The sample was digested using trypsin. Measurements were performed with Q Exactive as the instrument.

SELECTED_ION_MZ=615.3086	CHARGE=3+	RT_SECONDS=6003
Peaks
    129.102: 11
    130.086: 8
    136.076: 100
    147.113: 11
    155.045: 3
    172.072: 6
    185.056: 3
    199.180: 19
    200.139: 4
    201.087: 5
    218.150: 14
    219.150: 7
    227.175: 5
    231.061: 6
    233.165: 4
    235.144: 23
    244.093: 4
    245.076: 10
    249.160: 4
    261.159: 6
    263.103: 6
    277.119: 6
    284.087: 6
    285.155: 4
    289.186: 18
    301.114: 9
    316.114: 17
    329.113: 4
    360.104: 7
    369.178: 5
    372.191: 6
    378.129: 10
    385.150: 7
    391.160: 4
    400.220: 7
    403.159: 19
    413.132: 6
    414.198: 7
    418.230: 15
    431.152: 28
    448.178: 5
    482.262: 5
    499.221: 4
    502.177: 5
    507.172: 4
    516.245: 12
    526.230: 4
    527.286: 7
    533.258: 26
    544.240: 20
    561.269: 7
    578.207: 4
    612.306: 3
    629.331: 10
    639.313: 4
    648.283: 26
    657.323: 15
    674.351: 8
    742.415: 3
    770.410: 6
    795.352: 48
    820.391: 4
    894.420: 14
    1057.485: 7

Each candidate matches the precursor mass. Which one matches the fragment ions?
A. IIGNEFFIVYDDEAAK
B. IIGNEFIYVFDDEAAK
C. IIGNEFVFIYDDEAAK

Choose B, IIGNEFIYVFDDEAAK. The matched b and y ions number 9 for A, 12 for B and 9 for C.

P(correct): 0.99
Fragment ions:
- y1-H2O+, 129.102
- y1-NH3+, 130.086
- immonium Y, 136.076
- y1+, 147.113
- int(GN), 172.072
- a2+, 199.180
- y2-H2O+, 200.139
- int(EA), 201.087
- y2+, 218.150
- b2+, 227.175
- int(DD), 231.061
- int(FI-CO), 233.165
- int(NE), 244.093
- int(DE), 245.076
- int(FI), 261.159
- int(FD), 263.103
- int(EF), 277.119
- int(IGN), 285.155
- y3+, 289.186
- int(GNE), 301.114
- int(DEA), 316.114
- int(DDE), 360.104
- int(FDD), 378.129
- int(NEF), 391.160
- y4-H2O+, 400.220
- int(IGNE), 414.198
- y4+, 418.230
- int(FDDE), 507.172
- b5+, 527.286
- y5+, 533.258
- y6+, 648.283
- b6-NH3+, 657.323
- b6+, 674.351
- b7-NH3+, 770.410
- y7+, 795.352
- y8+, 894.420
- y9+, 1057.485